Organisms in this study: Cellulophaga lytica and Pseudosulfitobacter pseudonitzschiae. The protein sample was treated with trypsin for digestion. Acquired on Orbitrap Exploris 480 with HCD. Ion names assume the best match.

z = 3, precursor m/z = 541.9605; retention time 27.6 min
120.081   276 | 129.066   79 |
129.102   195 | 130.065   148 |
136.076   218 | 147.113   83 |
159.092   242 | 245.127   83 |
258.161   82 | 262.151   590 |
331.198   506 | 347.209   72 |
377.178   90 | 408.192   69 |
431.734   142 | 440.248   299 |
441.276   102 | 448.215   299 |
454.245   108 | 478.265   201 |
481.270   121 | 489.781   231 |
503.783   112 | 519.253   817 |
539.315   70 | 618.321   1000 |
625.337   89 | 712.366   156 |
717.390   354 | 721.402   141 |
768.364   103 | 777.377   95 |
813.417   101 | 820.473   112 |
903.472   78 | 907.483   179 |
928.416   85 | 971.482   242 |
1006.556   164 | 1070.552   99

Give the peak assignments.
y2+ 262.15
y3+ 377.18
y4+ 448.22
y5+ 519.25
y6+ 618.32
y7+ 717.39
y8+ 903.47
b6+ 721.40
b7+ 907.48
b7++ 454.25
b8+ 1006.56
b8++ 503.78
y2-NH3+ 245.13
int PFY 408.19
imm. F 120.08
imm. Y 136.08
imm. W 159.09

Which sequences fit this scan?
KGKPFYWVVAADSR (confidence 99%)
Likely also present: AGTMGHVSATSFFPSK/3 at m/z 542.27, with b2+ 129.07, y1+ 147.11, y3+ 331.20, y4+ 478.27, y5+ 625.34, y6+ 712.37, y7+ 813.42, y9+ 971.48, y10+ 1070.55